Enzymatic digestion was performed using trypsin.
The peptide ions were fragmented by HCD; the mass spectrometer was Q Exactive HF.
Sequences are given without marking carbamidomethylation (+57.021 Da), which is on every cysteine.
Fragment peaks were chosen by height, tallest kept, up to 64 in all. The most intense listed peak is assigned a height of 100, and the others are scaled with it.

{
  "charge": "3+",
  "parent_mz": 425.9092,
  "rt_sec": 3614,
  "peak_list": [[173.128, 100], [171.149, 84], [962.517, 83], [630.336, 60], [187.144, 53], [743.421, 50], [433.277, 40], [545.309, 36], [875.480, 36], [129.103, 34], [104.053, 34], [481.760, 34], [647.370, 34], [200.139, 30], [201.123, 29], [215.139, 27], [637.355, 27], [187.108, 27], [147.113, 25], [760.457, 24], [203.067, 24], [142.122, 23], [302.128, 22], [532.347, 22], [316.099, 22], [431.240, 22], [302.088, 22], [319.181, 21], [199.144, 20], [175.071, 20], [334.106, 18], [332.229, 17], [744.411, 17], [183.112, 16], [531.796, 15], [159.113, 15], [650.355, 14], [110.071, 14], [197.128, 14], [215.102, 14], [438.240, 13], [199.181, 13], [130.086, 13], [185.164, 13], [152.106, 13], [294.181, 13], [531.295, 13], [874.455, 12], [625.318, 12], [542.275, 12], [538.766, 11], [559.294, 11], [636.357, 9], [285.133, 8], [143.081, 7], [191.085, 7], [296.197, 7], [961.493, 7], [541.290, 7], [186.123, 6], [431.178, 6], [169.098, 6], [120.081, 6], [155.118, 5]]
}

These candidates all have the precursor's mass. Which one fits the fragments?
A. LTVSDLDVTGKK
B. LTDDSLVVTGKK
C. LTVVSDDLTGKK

A; LTVSDLDVTGKK. b and y ions matched to peaks: 12 for A, 6 for B and 7 for C.

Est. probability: 99%
Interpreted peaks: y1-H2O at 129.103; y1-NH3 at 130.086; y1 at 147.113; a2 at 187.144; b2-H2O at 197.128; b2 at 215.139; b3-H2O at 296.197; y3 at 332.229; internal-SDLD at 431.178; y4 at 433.277; y8 2+ at 438.240; y9 2+ at 481.760; y10 2+ at 531.295; y10 2+ 13C at 531.796; y5 at 532.347; y6 at 647.370; y7-NH3 at 743.421; y7 at 760.457; y8 at 875.480; y9 at 962.517